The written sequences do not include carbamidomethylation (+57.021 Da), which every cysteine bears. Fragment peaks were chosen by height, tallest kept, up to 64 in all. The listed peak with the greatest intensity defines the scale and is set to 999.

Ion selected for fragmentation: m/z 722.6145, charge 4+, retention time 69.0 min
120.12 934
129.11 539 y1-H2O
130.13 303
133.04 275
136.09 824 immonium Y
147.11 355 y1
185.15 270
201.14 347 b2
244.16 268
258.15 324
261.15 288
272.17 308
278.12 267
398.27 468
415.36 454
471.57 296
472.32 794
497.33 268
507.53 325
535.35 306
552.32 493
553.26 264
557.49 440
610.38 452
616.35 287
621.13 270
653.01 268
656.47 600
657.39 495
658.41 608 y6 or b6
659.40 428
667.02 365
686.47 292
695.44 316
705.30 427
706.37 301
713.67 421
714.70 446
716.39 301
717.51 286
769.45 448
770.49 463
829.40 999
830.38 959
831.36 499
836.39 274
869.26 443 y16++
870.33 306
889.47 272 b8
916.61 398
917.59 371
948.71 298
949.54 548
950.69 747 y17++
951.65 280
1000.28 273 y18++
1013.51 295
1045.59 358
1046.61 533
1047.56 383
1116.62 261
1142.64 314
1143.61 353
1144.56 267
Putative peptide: (+42.01)-ASKSELACVYSALILHDDDVPITAEK (60%)
Observed mass: 2886.429 Da

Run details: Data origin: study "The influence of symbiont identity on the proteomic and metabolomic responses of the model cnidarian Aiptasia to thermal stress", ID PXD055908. The biological source of the sample is Exaiptasia diaphana. The sample: material: host tissue fraction (symbionts removed). The peptides come from proteins digested with trypsin. Measured on Orbitrap Fusion Lumos (HCD). Low-resolution MS/MS; allow 0.5 m/z on fragment masses.